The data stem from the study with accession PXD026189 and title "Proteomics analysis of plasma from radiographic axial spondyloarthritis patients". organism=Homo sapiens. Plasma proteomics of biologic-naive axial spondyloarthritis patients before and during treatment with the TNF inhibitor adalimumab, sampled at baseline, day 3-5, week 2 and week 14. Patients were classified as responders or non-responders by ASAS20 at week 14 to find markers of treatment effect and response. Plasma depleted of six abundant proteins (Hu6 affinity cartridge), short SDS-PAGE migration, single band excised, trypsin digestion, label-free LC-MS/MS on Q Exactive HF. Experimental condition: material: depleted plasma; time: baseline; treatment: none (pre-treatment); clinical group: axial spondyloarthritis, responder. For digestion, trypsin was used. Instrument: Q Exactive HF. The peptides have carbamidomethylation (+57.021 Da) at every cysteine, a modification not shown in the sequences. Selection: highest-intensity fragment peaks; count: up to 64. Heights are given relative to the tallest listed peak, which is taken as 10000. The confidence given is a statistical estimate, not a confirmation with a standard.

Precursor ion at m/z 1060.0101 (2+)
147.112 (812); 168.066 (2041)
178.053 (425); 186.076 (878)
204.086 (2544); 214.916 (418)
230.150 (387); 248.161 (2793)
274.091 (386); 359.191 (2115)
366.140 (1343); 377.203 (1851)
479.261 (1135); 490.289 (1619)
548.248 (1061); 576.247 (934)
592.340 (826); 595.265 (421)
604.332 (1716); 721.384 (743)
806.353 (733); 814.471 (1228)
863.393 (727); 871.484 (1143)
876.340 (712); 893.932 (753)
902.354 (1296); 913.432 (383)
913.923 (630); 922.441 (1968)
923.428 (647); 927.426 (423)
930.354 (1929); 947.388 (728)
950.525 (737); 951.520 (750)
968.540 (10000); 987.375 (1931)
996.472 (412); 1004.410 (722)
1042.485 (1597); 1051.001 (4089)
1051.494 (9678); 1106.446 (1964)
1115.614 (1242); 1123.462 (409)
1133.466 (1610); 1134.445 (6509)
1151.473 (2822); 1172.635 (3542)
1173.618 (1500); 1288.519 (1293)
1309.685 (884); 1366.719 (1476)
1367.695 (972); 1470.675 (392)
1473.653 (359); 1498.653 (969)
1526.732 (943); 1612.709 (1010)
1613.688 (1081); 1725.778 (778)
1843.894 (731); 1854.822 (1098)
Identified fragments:
y1 147.112
y2 248.161
y3 377.203
y4 490.289
y5 604.332
y7 814.471
y8 871.484
y9 968.540
y10 1115.614
y11 1172.635
y12 1309.685
y13 1366.719
y14 1526.732
y16++ 893.932
y17 1843.894
y17++ 922.441
b8 947.388
b9 1004.410
b10 1151.473
b10++ 576.247
y2-H2O 230.150
y3-H2O 359.191
y9-H2O 950.525
y9-NH3 951.520
y17-H2O++ 913.432
y17-NH3++ 913.923
b8-NH3 930.354
b9-NH3 987.375
b10-H2O 1133.466
b10-NH3 1134.445
b12-NH3 1288.519
b14-NH3 1498.653
b15-NH3 1612.709
b15-H2O++ 806.353
b16-NH3 1725.778
b16-NH3++ 863.393
b17-NH3 1854.822
b17-H2O++ 927.426
prec-H2O++ 1051.001
prec-NH3++ 1051.494
int(PGPLN) 479.261
Top candidate: QFGPYCGHGFPGPLNIETK
Match probability: 99%
Modifications: only the fixed ones
Chemical formula: C97H139N25O27S
Calculated mass: 2117.9993 Da
Error: +3.0 ppm
Share of listed intensity explained: 77%
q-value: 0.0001
Order not fixed by the main ion series: Q1-F2, P4-Y5, P13-L14